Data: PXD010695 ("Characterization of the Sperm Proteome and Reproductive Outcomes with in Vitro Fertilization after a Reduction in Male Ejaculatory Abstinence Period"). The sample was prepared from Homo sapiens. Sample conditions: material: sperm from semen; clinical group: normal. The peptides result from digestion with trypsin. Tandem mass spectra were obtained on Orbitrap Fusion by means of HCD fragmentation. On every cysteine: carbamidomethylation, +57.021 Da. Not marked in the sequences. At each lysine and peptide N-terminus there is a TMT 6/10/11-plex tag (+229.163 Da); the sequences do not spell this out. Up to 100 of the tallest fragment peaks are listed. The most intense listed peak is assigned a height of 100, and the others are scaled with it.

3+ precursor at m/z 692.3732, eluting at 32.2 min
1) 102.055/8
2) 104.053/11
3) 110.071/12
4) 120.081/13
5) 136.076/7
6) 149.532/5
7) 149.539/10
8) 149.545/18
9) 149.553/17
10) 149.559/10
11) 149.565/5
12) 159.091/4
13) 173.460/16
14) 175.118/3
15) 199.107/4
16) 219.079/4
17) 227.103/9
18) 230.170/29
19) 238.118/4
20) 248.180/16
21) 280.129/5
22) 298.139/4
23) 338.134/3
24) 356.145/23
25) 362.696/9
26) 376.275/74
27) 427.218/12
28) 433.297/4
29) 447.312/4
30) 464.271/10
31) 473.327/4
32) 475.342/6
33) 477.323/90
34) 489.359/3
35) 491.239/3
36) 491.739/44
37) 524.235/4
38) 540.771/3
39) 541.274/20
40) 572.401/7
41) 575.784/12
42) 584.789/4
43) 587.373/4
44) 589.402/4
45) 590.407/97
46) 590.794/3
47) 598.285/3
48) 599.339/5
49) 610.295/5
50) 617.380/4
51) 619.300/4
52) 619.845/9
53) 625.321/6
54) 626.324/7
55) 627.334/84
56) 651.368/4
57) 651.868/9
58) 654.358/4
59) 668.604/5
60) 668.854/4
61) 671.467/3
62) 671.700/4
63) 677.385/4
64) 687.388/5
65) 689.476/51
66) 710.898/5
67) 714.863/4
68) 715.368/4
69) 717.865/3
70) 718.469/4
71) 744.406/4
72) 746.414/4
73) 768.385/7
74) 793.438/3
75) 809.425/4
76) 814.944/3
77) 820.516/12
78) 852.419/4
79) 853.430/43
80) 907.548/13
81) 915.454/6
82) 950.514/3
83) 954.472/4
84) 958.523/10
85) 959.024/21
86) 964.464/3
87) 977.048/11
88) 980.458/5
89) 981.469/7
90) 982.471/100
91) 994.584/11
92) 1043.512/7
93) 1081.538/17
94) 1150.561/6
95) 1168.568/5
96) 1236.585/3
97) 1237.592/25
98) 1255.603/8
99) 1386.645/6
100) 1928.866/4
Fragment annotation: 376.275 is y1; 477.323 is y2; 590.407 is y3; 689.476 is y4; 820.516 is y5; 907.548 is y6; 994.584 is y7; 464.271 is b2; 627.334 is b3; 853.430 is b5; 982.471 is b6; 1081.538 is b7; 1168.568 is b8; 1255.603 is b9; 1386.645 is b10; 572.401 is y3-18; 671.467 is y4-18; 964.464 is b6-18; 1150.561 is b8-18; 1237.592 is b9-18; 599.339 is a3; 954.472 is a6; 199.107 is internal PE-28; 219.079 is internal SM; 227.103 is internal PE; 338.134 is internal PEE-18; 356.145 is internal PEE; 102.055 is immonium E; 104.053 is immonium M; 120.081 is immonium F; 136.076 is immonium Y; 230.170 is whole tag
Possible peptides:
  SFYPEEVSSMVLTK: very strong
Molecular formula: C89[13C]8H153N17[15N]2O28S
Calculated monoisotopic mass: 2074.1062 Da
Explained intensity: 62%
Cleavages seen: 11 of 13
Taxon: Homo sapiens
Precursor neutral mass: 2074.098 Da
Residues the ladder does not order: S1-F2, P4-E5